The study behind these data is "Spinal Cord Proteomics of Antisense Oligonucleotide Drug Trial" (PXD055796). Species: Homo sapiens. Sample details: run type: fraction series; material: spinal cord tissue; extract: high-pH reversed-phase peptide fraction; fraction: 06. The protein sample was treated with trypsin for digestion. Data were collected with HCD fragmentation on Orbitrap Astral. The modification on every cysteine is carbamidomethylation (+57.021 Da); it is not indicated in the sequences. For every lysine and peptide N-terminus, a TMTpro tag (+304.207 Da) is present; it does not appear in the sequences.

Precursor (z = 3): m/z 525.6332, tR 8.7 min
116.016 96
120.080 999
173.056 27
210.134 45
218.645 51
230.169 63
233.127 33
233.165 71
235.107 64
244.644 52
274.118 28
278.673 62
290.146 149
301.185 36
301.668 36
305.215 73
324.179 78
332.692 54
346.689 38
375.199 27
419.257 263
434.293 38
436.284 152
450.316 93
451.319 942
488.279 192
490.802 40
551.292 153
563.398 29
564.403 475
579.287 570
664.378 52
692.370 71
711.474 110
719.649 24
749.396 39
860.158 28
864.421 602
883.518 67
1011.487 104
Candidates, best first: {"NCIGDFLK": "99%"}
Formula: C58[13C]14H117N13[15N]4O19S
Bond coverage: 7 of 7
Protein's organism: Homo sapiens
Residues the ladder does not order: none
Annotated peaks: 120.08 imm F, 451.32 y1, 864.42 b5, 579.29 b2, 564.40 y2, 419.26 b1, 551.29 a2, 711.47 y3, 1011.49 b6, 305.22 intact tag, 692.37 b3, 883.52 y5, 664.38 a3, 749.40 b4, 434.29 y1-NH3, 173.06 internal GD